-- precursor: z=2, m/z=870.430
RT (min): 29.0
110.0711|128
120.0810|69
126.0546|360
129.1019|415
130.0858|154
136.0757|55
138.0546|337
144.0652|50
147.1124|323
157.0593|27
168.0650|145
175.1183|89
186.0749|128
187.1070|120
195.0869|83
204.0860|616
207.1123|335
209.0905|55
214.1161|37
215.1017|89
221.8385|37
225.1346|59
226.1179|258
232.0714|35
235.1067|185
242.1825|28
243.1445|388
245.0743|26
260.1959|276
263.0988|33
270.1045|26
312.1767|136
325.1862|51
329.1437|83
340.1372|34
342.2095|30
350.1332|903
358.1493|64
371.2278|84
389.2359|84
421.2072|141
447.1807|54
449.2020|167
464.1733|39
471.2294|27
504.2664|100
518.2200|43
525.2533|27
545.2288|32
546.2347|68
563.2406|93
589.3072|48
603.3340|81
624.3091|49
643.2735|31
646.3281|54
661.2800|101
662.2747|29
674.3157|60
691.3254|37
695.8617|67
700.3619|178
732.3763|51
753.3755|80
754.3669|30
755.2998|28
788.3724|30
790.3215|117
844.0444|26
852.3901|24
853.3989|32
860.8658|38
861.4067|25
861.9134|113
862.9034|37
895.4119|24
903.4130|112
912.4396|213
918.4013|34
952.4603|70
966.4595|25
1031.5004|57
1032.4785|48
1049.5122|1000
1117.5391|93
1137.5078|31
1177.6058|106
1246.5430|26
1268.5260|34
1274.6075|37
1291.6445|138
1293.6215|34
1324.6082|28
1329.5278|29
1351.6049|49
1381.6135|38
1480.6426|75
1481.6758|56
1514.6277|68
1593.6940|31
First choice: SFDVNKPGYEVDEIK
Est. probability: 99%
Other possibilities: none close
Monoisotopic mass: 1738.8414 Da
Matched intensity: 58%
Backbone bonds with an ion: 12 of 14
Fragment ions: 120.0810 Imm-F, 129.1019 y1-H2O, 130.0858 y1-NH3, 136.0757 Imm-Y, 147.1124 y1, 187.1070 internal-DV-CO, 207.1123 a2, 214.1161 internal-VN, 215.1017 internal-DV, 235.1067 b2, 243.1445 internal-NK, 245.0743 internal-DE, 260.1959 y2, 329.1437 internal-DVN, 342.2095 internal-VNK, 350.1332 b3, 371.2278 y3-H2O, 389.2359 y3, 421.2072 a4, 449.2020 b4, 504.2664 y4, 545.2288 b5-H2O, 563.2406 b5, 589.3072 y10++, 603.3340 y5, 646.3281 y11++, 661.2800 internal-PGYEVD, 674.3157 b6-NH3, 695.8617 y12++, 732.3763 y6, 753.3755 y13++, 788.3724 b14-H2O++, 861.9134 prec-NH3++, 952.4603 y8, 1031.5004 y9-H2O, 1032.4785 y9-NH3, 1049.5122 y9, 1137.5078 b10, 1177.6058 y10, 1291.6445 y11, 1351.6049 b12, 1480.6426 b13

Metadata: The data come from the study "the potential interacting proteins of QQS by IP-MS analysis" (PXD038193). Derived from Arabidopsis thaliana. Recorded for this sample: material: anthers; time: flower stage 12-15; genotype: wild type; extract: anti-FLAG immunoprecipitation. Protein cleavage by trypsin. Spectra from LTQ, fragmentation method HCD.